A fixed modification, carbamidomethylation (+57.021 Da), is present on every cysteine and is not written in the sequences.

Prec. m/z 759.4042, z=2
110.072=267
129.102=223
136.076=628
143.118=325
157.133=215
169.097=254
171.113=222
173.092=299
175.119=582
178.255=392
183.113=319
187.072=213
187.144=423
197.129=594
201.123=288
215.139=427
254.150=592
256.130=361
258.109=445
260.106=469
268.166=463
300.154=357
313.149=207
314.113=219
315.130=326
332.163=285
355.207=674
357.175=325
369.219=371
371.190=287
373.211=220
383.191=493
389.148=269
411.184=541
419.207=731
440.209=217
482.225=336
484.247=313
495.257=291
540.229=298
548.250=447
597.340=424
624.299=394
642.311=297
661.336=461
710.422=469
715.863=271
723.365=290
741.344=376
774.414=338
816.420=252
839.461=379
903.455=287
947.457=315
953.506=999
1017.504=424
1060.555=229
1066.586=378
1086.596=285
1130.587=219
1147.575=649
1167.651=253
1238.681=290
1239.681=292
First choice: VTAVSLMESQLSPR
Probability: 0.90
PTMs: none; Elemental formula: C64H112N18O22S; Precursor mass error: +1.3 ppm; Explained intensity: 14%; Cleavages seen: 6 of 13; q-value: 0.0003; Observed mass: 1516.794 Da
Identified fragments:
175.12  y1
183.11  b2-H2O
201.12  b2
254.15  b3-H2O
816.42  y7
947.46  y8
1060.56  y9
1147.58  y10
Further peaks fit a co-eluting peptide: LTATLNELLEPM[Oxidation]R (2+, m/z 758.91): b2 215.14, y3 419.21, y4 548.25, y5 661.34, y6 774.41, y7 903.46, y8 1017.50, y9 1130.59

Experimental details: The sample was prepared from Moorella thermoacetica ATCC 39073. Proteins extracted with 1% SDS and 8 M urea, sonicated, trypsin digested, C18 spin column cleanup; EASY-nano-LC 1200 coupled to Orbitrap Fusion Lumos, DDA, label-free. Experimental condition: strain: ATCC 39073. Peptides were generated by digestion with trypsin. The mass spectrometer used was Orbitrap Fusion Lumos, with HCD as the fragmentation method.